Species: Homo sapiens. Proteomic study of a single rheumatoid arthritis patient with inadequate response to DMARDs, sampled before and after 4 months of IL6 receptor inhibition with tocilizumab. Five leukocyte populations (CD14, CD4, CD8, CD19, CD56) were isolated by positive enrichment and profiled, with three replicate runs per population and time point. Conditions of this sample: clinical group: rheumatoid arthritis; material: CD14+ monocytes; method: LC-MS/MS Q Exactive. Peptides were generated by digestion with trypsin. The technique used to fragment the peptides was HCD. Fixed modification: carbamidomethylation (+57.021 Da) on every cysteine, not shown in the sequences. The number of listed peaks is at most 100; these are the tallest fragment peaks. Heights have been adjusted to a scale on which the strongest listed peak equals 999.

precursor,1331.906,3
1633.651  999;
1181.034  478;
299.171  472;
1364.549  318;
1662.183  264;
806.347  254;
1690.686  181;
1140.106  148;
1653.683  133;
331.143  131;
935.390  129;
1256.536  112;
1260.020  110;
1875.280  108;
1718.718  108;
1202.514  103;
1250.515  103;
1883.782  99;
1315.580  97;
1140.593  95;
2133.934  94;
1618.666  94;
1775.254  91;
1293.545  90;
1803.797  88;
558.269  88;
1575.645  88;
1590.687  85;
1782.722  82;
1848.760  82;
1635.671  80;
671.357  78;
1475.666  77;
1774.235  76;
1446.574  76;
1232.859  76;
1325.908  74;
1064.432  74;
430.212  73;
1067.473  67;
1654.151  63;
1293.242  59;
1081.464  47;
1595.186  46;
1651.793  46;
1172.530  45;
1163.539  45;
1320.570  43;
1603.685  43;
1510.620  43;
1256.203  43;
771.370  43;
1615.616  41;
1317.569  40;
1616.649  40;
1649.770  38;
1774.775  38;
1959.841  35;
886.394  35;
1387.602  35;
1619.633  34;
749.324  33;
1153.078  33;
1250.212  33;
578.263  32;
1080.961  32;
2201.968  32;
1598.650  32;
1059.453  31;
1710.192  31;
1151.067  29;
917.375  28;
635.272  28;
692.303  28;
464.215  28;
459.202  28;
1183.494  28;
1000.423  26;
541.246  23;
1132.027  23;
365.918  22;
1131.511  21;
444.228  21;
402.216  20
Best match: VQAMQISSEKEEDDNEKRQDPGDNWEEGGGGGGGMEK
Certainty: confident, 99%
Modified residues: none | Molecular formula: C160H249N49O67S2 | Theoretical neutral mass: 3992.7025 Da | Share of listed intensity explained: 71% | Backbone bonds with an ion: 22 of 36 | Source protein: Protein CDV3 homolog (CDV3, Q9UKY7) | Protein positions: 100-136 | Precursor neutral mass: 3992.696 Da
Ions assigned:
464.215 → y4
578.263 → y6
635.272 → y7
692.303 → y8
749.324 → y9
806.347 → y10
935.390 → y11
1064.432 → y12
1250.515 → y13
1364.549 → y14
1633.651 → y17
1080.961 → y21^2
1202.514 → y23^2
1260.020 → y24^2
1446.574 → y27^2
1510.620 → y28^2
1618.666 → y30^2
1662.183 → y31^2
1718.718 → y32^2
1883.782 → y35^2
1256.203 → y35^3
299.171 → b3
430.212 → b4
558.269 → b5
671.357 → b6
1475.666 → b13
1590.687 → b14
1181.034 → b20^2
1315.580 → b23^2
917.375 → y11-H2O
1615.616 → y17-H2O
1616.649 → y17-NH3
1653.683 → y31-NH3^2
1710.192 → y32-NH3^2
1774.235 → y33-NH3^2
1875.280 → y35-NH3^2
541.246 → b5-NH3
1172.530 → b20-NH3^2
402.216 → a4
1325.908 → parent-H2O^3
331.143 → internal QAM
444.228 → internal AMQI
459.202 → internal QAMQ
1081.464 → y21^2 M+1
1256.536 → y35^3 M+1